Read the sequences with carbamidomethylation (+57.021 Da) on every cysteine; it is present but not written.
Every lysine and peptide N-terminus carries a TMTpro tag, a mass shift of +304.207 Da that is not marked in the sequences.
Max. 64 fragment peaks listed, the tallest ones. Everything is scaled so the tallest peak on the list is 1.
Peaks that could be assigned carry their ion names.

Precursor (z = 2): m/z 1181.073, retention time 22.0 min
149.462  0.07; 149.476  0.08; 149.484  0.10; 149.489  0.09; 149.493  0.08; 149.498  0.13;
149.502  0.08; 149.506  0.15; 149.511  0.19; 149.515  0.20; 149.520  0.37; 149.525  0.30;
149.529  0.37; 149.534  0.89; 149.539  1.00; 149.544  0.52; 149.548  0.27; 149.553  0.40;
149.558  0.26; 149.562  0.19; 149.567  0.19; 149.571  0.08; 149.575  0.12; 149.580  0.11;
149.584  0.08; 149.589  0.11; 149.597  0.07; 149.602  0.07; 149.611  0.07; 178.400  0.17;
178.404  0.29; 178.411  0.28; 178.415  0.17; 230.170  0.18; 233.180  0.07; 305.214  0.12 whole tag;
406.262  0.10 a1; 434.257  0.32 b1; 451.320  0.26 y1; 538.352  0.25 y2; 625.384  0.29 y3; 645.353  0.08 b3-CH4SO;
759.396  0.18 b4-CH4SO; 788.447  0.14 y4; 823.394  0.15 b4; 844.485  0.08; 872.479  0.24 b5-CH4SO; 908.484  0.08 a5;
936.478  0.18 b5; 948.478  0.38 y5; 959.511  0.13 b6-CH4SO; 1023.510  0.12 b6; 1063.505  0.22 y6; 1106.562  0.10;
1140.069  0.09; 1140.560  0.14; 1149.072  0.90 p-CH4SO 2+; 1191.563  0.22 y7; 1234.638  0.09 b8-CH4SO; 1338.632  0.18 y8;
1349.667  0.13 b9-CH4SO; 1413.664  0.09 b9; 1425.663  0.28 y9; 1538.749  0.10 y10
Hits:
- EM[+15.9949]QNLSFQDCYSSK (0.99)
Modified residues: oxidation on M2; Elemental formula: C88[13C]14H159N21[15N]4O34S2; Calculated mass: 2360.1274 Da; Share of listed intensity explained: 39%; Bond coverage: 11 of 13; Observed mass: 2360.131 Da

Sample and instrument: The sample originates from Homo sapiens. Proteolysis was carried out with trypsin. Fragment spectra were generated by HCD and measured on Orbitrap Fusion Lumos.